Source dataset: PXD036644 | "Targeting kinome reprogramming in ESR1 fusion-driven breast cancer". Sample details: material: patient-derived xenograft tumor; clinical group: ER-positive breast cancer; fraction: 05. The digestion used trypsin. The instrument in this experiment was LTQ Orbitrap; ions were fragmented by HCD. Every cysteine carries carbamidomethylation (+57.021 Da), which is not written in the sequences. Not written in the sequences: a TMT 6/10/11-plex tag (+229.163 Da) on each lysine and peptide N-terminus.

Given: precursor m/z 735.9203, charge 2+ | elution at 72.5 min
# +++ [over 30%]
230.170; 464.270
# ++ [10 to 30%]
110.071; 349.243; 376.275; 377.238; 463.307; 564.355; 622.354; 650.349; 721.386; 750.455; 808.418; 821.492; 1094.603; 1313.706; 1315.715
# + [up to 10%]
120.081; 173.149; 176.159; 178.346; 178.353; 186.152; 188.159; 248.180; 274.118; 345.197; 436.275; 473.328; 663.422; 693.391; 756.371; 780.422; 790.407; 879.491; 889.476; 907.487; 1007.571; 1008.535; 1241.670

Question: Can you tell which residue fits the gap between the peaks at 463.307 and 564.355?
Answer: Measured gap 101.048 versus residue mass 101.048: a match to threonine (T).

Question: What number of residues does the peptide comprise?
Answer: Number of residues: 9.

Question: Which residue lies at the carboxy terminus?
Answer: Lysine, K.

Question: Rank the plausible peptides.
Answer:
1. FSWASVTSK, 99%

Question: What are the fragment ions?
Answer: 376.275 y1 +K, 463.307 y2 +S, 564.355 y3 +T, 663.422 y4 +V, 750.455 y5 +S, 821.492 y6 +A, 1007.571 y7 +W, 1094.603 y8 +S, 377.238 b1 +F, 464.270 b2 +S, 650.349 b3 +W, 721.386 b4 +A, 808.418 b5 +S, 907.487 b6 +V, 1008.535 b7 +T, 790.407 b5-H2O, 889.476 b6-H2O, 349.243 a1, 436.275 a2, 622.354 a3, 693.391 a4, 780.422 a5, 879.491 a6, 274.118 int SW, 120.081 imm F, 230.170 intact tag

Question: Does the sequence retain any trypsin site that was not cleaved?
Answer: None present.

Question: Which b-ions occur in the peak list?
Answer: b1, b2, b3, b4, b5, b6 and b7.

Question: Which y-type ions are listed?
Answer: y1, y2, y3, y4, y5, y6, y7 and y8.